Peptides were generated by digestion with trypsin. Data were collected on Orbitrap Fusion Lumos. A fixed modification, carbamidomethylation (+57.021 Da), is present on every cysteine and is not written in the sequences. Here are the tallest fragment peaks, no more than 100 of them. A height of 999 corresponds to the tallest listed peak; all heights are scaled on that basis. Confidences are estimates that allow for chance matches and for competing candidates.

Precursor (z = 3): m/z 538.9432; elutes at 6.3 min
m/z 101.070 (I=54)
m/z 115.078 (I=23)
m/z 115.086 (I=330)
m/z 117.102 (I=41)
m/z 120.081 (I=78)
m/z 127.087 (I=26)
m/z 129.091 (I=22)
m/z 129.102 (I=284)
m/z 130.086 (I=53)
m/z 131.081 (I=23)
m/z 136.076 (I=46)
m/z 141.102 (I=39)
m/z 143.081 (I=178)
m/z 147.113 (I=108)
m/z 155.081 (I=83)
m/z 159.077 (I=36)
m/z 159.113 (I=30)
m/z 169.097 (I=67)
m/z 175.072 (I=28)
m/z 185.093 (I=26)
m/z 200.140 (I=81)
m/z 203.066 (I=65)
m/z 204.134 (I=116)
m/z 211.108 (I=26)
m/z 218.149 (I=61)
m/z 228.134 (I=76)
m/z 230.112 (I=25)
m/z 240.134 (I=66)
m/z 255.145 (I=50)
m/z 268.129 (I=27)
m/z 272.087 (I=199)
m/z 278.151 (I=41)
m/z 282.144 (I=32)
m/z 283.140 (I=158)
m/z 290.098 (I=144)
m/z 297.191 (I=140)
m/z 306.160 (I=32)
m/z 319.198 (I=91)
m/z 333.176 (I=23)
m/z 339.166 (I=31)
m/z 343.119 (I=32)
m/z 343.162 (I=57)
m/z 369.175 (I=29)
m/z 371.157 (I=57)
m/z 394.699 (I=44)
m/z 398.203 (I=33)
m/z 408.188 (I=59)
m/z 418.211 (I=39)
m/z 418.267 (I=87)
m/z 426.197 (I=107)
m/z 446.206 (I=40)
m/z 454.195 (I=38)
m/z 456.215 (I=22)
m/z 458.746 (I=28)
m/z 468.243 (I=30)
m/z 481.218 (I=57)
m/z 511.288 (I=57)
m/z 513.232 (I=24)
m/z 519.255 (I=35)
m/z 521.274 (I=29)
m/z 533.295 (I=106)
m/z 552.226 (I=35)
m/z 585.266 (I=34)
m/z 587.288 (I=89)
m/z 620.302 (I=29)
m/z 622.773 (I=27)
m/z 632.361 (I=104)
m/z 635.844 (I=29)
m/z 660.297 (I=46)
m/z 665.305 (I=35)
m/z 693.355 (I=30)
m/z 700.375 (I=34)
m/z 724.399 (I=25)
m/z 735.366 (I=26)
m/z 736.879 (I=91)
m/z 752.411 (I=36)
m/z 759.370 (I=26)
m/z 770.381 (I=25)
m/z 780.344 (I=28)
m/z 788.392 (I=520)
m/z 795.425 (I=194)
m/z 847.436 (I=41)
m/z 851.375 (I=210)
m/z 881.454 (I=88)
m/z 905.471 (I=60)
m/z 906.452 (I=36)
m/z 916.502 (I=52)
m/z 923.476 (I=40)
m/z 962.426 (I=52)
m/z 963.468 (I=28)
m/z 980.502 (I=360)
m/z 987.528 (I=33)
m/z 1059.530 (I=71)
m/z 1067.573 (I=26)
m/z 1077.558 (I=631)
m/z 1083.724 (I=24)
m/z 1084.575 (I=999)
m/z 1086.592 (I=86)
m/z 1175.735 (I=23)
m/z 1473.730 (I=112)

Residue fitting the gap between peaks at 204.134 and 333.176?
The residue matching the gap of 129.042 is glutamate (E), residue mass 129.043.

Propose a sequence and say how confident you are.
AASDSVPAKPATWEGK
Assignment confidence: very strong, 99%

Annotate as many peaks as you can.
115.086	a2
129.102	y1-H2O
130.086	y1-NH3
143.081	b2
147.113	y1
204.134	y2
230.112	b3
272.087	internal SDS-H2O
290.098	internal SDS
297.191	internal PAK
333.176	y3
394.699	y7^2
458.746	y8^2
513.232	b6-H2O
519.255	y4
585.266	internal PATWE
620.302	y5
635.844	y12^2
693.355	y13^2
770.381	y7-H2O
788.392	y7
987.528	y9
1084.575	y10

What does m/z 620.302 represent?
The peak at m/z 620.302 is assigned to y5, which represents the last 5 residues (TWEGK), charge 1+.

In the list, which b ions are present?
b2 and b3.

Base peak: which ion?
The identity of the m/z 1084.575 peak is y10: the last 10 residues (PAKPATWEGK), charge 1+.